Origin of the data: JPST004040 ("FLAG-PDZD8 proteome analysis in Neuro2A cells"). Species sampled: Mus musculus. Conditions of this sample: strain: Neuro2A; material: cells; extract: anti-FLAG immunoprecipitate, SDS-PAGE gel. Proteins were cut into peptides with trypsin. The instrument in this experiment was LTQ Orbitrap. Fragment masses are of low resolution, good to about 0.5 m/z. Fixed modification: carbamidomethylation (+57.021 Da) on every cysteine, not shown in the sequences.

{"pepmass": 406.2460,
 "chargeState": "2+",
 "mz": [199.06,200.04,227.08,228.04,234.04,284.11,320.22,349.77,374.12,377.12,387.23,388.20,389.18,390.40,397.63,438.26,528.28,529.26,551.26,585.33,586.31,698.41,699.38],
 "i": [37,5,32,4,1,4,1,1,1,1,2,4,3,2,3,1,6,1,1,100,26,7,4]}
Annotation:
* 284.11 = y2+ +HK
* 585.33 = y5+ +LMG
* 698.41 = y6+ +L
* 227.08 = b2+ +LL
* 528.28 = b5+ +LMG
* 199.06 = a2+
* 529.26 = b5+ iso1
* 586.31 = y5+ iso1
* 699.38 = y6+ iso1
Putative peptide: LLLMGHK
Reliability: 90%
Also possible: none found
Theoretical neutral mass: 810.4786 Da
Precursor mass error: -1.4 ppm
Share of listed intensity explained: 87%
Bond coverage: 3 of 6
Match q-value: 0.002
Source protein: Malignant fibrous histiocytoma-amplified sequence 1 homolog (Mfhas1, Q3V1N1)
Position in protein: 408-414
Taxon: Mus musculus
Observed mass: 810.477 Da
Order not fixed by the main ion series: L3-G5, H6-K7